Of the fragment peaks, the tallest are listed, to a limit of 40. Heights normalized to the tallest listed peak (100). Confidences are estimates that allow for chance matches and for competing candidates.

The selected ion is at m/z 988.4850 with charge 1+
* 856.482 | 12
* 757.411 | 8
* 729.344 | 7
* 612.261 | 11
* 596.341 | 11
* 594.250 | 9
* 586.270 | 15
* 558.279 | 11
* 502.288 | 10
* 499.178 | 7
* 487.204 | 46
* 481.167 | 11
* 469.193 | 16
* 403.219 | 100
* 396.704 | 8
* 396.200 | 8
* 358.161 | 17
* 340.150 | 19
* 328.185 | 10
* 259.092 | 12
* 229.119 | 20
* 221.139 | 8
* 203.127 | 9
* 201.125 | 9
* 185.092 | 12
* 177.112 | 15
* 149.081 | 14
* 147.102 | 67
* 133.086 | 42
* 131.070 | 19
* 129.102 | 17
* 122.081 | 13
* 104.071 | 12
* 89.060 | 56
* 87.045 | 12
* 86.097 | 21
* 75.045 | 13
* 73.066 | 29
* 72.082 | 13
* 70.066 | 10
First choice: EEVEVPSSL
Match confidence: 99%
Theoretical neutral mass: 987.4761 Da
Error: +1.7 ppm
Explained intensity: 38%
Backbone bonds with an ion: 4 of 8
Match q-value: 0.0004
Source protein: General transcription factor 3C polypeptide 1 (GTF3C1, Q12789)
Location: 2067-2075
Organism: Homo sapiens
Precursor neutral mass: 987.478 Da
Order not shown by the fragments: P6-L9
Assigned peaks: 403.22 (y4+); 502.29 (y5+); 259.09 (b2+); 358.16 (b3+); 487.20 (b4+); 586.27 (b5+); 201.13 (y2-H2O+); 469.19 (b4-H2O+); 558.28 (a5+); 328.19 (int VEV); 70.07 (P immonium); 72.08 (V immonium); 86.10 (L/I immonium)

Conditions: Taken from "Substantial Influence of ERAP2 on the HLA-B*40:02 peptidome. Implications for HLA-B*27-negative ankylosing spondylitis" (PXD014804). Sample source (organism): Homo sapiens. Conditions of this sample: strain: HMy2.C1R transfected with HLA-B*40:02; material: B lymphoblastoid cells; extract: HLA class I-bound peptides (W6/32 immunoaffinity, acid elution). Which protease was used? None; the peptides were measured undigested. Data were collected with HCD fragmentation on Q Exactive.